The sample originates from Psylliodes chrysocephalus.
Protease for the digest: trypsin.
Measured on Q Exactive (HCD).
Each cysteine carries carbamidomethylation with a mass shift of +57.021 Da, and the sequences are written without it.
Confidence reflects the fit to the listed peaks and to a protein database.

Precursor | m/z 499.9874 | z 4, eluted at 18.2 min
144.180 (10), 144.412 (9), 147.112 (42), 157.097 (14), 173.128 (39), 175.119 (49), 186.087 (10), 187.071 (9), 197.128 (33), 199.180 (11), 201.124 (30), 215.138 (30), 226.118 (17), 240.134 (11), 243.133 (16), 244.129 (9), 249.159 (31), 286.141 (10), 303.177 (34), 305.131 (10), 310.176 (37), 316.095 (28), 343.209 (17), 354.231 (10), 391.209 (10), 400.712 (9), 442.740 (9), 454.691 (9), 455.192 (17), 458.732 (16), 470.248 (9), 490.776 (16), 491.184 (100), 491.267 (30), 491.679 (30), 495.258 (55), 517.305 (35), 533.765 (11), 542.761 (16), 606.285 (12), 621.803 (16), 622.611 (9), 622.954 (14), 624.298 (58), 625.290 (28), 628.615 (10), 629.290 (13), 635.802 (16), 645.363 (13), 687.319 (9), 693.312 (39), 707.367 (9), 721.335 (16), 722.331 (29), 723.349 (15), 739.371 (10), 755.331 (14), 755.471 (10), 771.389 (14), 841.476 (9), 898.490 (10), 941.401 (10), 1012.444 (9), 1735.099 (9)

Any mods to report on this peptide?
No.

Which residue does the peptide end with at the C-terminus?
It is lysine (K).

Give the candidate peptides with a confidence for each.
LEKDNAADKADAMEGQYK
Confidence: 99%

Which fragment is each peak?
147.112 y1
215.138 a2
243.133 b2
310.176 y2
495.258 y4
606.285 y5-H2O
621.803 b12++
624.298 y5
628.615 y17+++
687.319 b13++
755.331 y6
941.401 y8
1012.444 y9